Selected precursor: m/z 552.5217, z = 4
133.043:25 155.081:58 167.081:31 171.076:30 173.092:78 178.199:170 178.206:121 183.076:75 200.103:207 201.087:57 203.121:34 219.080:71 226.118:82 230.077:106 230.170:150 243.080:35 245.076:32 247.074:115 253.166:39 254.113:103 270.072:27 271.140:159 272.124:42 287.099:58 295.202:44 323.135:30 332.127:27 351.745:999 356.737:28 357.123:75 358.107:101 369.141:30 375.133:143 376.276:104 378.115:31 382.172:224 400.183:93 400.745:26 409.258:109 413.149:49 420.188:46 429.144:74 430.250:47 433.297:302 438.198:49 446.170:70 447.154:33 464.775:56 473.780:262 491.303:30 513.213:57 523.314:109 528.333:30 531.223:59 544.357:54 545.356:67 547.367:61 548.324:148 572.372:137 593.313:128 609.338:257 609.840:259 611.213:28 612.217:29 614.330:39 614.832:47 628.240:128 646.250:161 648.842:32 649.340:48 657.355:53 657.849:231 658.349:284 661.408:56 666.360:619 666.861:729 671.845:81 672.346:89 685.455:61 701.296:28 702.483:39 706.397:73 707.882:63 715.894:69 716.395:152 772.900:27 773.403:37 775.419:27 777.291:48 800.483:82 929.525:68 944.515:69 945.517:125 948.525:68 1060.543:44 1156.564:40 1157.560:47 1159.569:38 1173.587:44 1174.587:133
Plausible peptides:
  EAAQMDMVNDGVEDLRGK[TMT6plex] (99%)
PTMs: a TMT 6/10/11-plex tag on K18 | Share of listed intensity explained: 70% | Source protein: Glutathione S-transferase P 1 (Gstp1, P19157) | Position in protein: 86-103 | Measured neutral mass: 2206.058 Da
Matched peaks: y4²⁺ (351.745), y10²⁺ 13C (666.861), y10²⁺ (666.360), y2 (433.297), y10-NH3²⁺ 13C (658.349), y6²⁺ (473.780), y9²⁺ 13C (609.840), y9²⁺ (609.338), y10-NH3²⁺ (657.849), b4-H2O (382.172), int. AQ (200.103), b6 (646.250), int. AAQ (271.140), tag ion (230.170), int. QMD (375.133), y3-NH3 (572.372), b6-H2O (628.240), int. MD (247.074), y7²⁺ (523.314), y5²⁺ (409.258), int. ND (230.077), y1 (376.276), b3-H2O (254.113), b4 (400.183), y5-NH3 (800.483), a2 (173.092), b2-H2O (183.076), int. MD-CO (219.080), int. AQMD (446.170), y11²⁺ (715.894), y6-NH3 (929.525), y4-NH3 (685.455), b5 (531.223), int. NDG (287.099), b5-H2O (513.213), b2 (201.087), y6-H2O²⁺ (464.775), y10-H2O²⁺ (657.355), b7 (777.291), y3²⁺ (295.202), b3 (272.124), y4 (702.483), y12-NH3²⁺ 13C (773.403), int. ED (245.076), int. MDM (378.115), y12-NH3²⁺ (772.900), y5-NH3²⁺ (400.745)

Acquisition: The biological material was derived from Mus musculus. Sample details: run type: fraction series; material: liver; genotype: Hlcs floxed; time: 24 h fasted; tmt mix: eGFP-injected control and iCre-injected Hlcs liver knockout; fraction: 5. The protease here was trypsin. Acquired on Orbitrap Fusion Lumos with HCD.